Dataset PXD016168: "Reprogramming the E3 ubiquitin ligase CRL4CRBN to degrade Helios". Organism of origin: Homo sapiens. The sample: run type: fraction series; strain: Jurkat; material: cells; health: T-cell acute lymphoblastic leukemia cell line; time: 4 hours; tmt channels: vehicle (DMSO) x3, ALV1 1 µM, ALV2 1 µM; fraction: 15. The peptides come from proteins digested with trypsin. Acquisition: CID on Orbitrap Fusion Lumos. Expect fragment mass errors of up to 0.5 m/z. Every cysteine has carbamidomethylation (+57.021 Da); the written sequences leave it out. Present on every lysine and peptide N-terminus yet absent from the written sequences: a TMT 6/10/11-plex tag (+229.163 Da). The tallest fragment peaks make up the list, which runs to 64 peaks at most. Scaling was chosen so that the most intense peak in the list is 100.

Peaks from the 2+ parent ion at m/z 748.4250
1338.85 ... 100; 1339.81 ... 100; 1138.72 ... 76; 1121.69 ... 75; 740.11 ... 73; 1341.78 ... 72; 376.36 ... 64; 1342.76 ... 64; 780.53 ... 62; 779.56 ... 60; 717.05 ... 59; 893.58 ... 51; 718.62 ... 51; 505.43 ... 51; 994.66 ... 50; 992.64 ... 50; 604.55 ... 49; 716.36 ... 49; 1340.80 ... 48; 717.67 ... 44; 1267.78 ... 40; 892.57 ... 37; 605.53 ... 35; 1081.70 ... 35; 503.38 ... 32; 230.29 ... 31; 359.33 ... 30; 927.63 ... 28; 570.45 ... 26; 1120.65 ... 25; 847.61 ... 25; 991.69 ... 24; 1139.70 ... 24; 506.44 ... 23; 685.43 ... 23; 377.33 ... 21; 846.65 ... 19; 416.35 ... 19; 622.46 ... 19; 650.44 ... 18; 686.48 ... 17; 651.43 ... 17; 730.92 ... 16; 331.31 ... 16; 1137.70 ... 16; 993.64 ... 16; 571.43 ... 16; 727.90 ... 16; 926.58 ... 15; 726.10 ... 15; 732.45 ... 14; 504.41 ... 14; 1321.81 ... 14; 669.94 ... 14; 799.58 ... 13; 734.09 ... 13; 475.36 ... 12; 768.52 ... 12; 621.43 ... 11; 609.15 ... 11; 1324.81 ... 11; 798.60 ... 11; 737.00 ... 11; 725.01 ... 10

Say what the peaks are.
y(1) 376.36 | y(2) 505.43 | y(3) 604.55 | y(4) 717.67 | y(5) 846.65 | y(6) 993.64 | y(8) 1137.70 | b(1) 359.33 | b(2) 416.35 | b(3) 503.38 | b(4) 650.44 | b(5) 779.56 | b(6) 892.57 | b(7) 991.69 | b(8) 1120.65 | a(1) 331.31 | a(3) 475.36 | a(4) 622.46 | y(1) 13C 377.33 | b(3) 13C 504.41 | y(2) 13C 506.44

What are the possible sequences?
EGSFEIVEK
Assignment confidence: 0.99

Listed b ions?
b1, b2, b3, b4, b5, b6, b7 and b8.

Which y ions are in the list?
y1, y2, y3, y4, y5, y6 and y8.

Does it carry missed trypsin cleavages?
Missed sites: 0.

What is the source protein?
Ubiquitin carboxyl-terminal hydrolase 37 (USP37, Q86T82), residues 24 to 32.